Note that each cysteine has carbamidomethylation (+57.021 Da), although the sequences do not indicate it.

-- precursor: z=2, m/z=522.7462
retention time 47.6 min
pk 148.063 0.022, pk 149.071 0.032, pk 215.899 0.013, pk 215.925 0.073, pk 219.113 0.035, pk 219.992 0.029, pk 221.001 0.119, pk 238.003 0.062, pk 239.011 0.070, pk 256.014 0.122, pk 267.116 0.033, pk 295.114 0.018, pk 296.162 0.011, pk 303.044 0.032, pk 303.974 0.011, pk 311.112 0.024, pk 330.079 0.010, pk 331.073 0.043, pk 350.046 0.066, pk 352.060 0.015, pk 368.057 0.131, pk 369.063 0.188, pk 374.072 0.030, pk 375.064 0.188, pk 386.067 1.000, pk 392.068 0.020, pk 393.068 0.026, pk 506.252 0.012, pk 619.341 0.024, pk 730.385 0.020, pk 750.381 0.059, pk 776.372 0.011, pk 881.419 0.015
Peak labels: 506.252 (y4+), 619.341 (y5+ +L), 750.381 (y6+ +M), 881.419 (y7+ +M), 295.114 (b2+ +YM), 267.116 (a2+)
ID: YMMLETTR 90%
PTMs: none
Elemental formula: C44H73N11O14S2
Mass error: -0.1 ppm
Explained intensity: 6%
Bond coverage: 4 of 7
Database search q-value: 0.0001
Organism: Danio rerio
Observed mass: 1043.478 Da
Residues the ladder does not order: E5-R8

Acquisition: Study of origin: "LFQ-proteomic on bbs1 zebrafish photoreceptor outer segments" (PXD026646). The sample was sourced from Danio rerio. The digesting enzyme was trypsin. Spectra from Q Exactive HF, fragmentation method HCD.